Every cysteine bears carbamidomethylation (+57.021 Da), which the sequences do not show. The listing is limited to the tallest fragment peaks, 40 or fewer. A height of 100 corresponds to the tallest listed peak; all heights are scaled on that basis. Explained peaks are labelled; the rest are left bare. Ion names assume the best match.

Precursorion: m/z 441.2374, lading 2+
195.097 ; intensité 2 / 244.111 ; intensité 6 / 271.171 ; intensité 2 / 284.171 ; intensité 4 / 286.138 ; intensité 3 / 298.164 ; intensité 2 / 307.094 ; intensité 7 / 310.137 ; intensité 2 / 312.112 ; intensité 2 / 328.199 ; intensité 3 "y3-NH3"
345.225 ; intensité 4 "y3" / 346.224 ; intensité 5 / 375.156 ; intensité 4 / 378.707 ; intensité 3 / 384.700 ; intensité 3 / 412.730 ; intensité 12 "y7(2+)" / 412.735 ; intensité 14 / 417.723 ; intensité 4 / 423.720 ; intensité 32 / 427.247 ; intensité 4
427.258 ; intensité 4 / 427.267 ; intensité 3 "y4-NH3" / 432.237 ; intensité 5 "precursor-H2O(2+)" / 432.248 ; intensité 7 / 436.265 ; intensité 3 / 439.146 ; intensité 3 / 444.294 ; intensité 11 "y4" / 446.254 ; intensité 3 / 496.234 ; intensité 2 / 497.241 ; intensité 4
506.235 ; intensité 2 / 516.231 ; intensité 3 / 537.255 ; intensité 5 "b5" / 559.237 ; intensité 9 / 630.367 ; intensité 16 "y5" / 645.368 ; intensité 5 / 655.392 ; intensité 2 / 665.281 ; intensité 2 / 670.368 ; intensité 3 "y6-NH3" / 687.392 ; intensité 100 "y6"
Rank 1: GHGWVGIR (0.99)
Calculated monoisotopic mass: 880.4668 Da
Bond coverage: 5 of 7
Stretches of unproven order: G6-R8

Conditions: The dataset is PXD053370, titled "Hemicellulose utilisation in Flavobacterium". Source organism: Flavobacterium sp. F52. The sample: strain: DSM2064 (UW101); material: whole cells; medium: minimal A medium with glucose. Proteolysis: trypsin. Instrument = Orbitrap Fusion.